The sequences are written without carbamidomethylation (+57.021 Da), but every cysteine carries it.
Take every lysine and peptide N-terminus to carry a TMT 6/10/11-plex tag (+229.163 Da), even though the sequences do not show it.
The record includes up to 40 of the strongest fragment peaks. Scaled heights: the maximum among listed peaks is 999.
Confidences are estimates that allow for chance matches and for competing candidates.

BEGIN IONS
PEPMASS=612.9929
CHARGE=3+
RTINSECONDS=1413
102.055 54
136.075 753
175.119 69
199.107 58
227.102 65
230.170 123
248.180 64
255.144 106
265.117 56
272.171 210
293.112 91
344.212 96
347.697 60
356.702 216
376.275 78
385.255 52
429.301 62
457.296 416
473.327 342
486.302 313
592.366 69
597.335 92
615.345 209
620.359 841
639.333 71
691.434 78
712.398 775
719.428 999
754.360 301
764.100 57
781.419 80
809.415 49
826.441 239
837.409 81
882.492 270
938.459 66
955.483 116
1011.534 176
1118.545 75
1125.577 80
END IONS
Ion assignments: y1 175.119, y2 272.171, y3 385.255, y4 486.302, y5 615.345, y6 712.398, y6^2 356.702, y7 826.441, y8 955.483, y9 1118.545, b1 344.212, b2 457.296, b3 620.359, b4 719.428, b5 882.492, b6 1011.534, b7 1125.577, y2-NH3 255.144, y5-H2O 597.335, y6-H2O^2 347.697, y7-NH3 809.415, y8-NH3 938.459, a2 429.301, a3 592.366, a4 691.434, internal PE-CO 199.107, internal PE 227.102, internal YE-CO 265.117, internal YE 293.112, E immonium 102.055, Y immonium 136.075, tag ion 230.170
Peptide call: NLYVYENPETIPR
Confidence: confident
Modified residues: only the fixed ones | Molecular formula: C81[13C]4H130N19[15N]O25 | Theoretical neutral mass: 1835.9621 Da | Precursor mass error: -2.8 ppm | Bond coverage: 12 of 12

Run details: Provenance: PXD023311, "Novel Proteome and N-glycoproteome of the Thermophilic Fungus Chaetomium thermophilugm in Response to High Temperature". Biological source: Thermochaetoides thermophila. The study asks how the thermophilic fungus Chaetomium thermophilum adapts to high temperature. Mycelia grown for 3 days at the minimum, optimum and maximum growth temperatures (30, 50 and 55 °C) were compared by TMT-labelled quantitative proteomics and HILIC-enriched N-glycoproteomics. The sample: strain: CGMCC 3.17990; material: mycelium; medium: CCM medium; time: 3 days growth; temperature: 30, 50 and 55 °C mixed in one TMT set; fraction: 16. Digestion enzyme: trypsin. The fragmentation method was HCD, and the measurements were made on Q Exactive Plus.